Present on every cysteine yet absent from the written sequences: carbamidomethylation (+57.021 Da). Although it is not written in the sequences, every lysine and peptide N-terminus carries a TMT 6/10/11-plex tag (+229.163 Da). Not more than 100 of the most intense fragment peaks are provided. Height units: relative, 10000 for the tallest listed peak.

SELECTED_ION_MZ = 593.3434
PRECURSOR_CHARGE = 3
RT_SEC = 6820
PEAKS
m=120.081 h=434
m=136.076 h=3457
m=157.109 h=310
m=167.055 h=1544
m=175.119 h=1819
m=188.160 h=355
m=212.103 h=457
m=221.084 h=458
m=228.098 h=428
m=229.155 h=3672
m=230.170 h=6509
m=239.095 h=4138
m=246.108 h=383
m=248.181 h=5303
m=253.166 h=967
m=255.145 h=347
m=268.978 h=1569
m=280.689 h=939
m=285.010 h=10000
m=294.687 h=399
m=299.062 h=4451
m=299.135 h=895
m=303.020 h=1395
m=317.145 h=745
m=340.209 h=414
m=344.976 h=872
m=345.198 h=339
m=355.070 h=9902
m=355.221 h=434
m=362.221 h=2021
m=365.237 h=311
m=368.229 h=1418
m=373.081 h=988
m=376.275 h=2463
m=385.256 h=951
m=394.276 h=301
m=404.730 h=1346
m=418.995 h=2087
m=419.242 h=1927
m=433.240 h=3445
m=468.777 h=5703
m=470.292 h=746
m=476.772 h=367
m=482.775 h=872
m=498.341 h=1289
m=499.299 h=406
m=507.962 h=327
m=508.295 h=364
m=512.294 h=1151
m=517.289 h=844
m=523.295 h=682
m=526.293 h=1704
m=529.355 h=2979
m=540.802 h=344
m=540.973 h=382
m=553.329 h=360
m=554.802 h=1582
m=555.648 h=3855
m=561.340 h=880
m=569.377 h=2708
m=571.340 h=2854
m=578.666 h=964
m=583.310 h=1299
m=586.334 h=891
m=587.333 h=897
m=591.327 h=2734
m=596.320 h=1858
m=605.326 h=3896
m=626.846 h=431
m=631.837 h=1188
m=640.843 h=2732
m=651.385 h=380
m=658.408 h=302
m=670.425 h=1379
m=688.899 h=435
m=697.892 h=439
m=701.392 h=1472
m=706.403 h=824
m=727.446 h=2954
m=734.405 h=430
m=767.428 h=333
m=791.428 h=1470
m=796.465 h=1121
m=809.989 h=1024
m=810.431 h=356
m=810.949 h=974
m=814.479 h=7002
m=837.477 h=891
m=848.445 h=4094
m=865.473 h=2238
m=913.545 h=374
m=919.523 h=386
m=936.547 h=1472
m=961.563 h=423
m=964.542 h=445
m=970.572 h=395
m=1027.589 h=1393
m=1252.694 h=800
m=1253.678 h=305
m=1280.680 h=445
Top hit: RTTYGGVSGTAIRPI [near certain, 99%]
Modified residues: only the fixed ones
Chemical formula: C75[13C]4H133N22[15N]O23
Precursor error: +1.9 ppm
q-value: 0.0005
Protein: Dihydropyrimidine dehydrogenase [NADP(+)] (DPYD, Q12882)
Residues: 759-773
Specificity: one end was not made by the enzyme
Peak assignments: 136.076 (immonium Y), 228.098 (int. SGT-H2O), 229.155 (y2), 230.170 (tag ion), 246.108 (int. SGT), 294.687 (b3²⁺), 317.145 (int. SGTA), 355.221 (y7-H2O²⁺), 368.229 (y3-NH3), 385.256 (y3), 404.730 (b5²⁺), 433.240 (b6²⁺), 470.292 (b2-NH3), 482.775 (b7²⁺), 498.341 (y4), 517.289 (b8-H2O²⁺), 526.293 (b8²⁺), 554.802 (b9²⁺), 569.377 (y5), 571.340 (b3-NH3), 587.333 (precursor-H2O³⁺), 596.320 (b10-H2O²⁺), 605.326 (b10²⁺), 631.837 (b11-H2O²⁺), 640.843 (b11²⁺), 670.425 (y6), 727.446 (y7), 734.405 (b4-NH3), 791.428 (b5-NH3), 796.465 (y8-H2O), 814.479 (y8), 837.477 (a6), 848.445 (b6-NH3), 865.473 (b6), 913.545 (y9), 936.547 (a7), 964.542 (b7), 970.572 (y10), 1027.589 (y11), 1252.694 (a11), 1280.680 (b11)

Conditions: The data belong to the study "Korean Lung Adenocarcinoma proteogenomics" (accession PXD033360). The sample analysed here came from Homo sapiens. Experimental condition: material: lung tissue; clinical group: never-smoker lung adenocarcinoma without EGFR or ALK alteration; extract: tryptic peptides, high-pH reversed-phase fraction, global proteome; fraction: 22. The peptides come from proteins digested with trypsin. Spectra from Q Exactive, fragmentation method HCD.